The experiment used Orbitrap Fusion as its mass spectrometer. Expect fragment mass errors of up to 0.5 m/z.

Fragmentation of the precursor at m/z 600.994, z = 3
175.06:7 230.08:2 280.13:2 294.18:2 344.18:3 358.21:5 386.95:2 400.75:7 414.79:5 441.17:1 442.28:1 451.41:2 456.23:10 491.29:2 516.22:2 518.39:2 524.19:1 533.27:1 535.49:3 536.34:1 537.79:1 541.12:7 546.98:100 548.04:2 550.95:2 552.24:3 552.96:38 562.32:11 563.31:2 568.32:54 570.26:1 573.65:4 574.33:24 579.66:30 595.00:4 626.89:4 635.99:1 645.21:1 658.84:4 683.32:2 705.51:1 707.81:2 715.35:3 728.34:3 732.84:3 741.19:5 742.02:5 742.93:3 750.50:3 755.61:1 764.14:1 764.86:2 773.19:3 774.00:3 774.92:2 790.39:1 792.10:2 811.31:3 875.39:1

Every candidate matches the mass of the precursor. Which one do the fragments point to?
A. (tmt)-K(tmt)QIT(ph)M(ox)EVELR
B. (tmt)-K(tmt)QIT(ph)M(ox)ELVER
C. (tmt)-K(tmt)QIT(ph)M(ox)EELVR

Answer: C

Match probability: 99%
Fragment ions: 175.06 -> y1, 875.39 -> y7-98, 456.23 -> b4-98^2+, 658.84 -> b7-98^2+, 568.32 -> precursor-98^3+